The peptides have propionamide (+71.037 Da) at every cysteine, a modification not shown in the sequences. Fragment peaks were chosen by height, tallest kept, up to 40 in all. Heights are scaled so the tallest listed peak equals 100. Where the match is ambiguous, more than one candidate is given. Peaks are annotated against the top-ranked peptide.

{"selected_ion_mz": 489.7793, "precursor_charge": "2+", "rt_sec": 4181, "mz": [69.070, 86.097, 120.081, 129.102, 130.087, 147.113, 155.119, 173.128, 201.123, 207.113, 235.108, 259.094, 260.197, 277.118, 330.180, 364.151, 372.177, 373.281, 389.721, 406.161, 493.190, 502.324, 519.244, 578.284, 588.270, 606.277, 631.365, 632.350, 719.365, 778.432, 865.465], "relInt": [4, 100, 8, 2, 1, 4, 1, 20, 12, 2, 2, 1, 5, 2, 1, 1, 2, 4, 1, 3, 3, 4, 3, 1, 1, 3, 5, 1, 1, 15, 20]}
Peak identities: {"86.097": "immonium L/I", "865.465": "y(7)", "173.128": "a(2)", "778.432": "y(6)", "201.123": "b(2)", "120.081": "immonium F", "260.197": "y(2)", "147.113": "y(1)", "373.281": "y(3)", "502.324": "y(4)", "406.161": "internal EFE", "606.277": "b(5)", "493.190": "internal SEFE", "519.244": "internal EFEL", "277.118": "internal EF", "129.102": "y(1)-H2O", "130.087": "y(1)-NH3", "389.721": "y(6)^2+", "578.284": "a(5)", "588.270": "b(5)-H2O", "364.151": "internal SEF", "719.365": "b(6)"}
Top candidate: LSEFELIK, 80%; alternatively LSFEELIK, 15%
Precursor neutral mass: 977.544 Da

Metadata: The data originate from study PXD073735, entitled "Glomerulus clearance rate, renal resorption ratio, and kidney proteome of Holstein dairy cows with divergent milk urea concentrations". Origin (species): Bos taurus. Conditions of this sample: strain: German Holstein; material: kidney cortex and medulla; medium: total mixed ration, 15% crude protein. Proteins were proteolysed with trypsin. The experiment used Q Exactive HF as its mass spectrometer.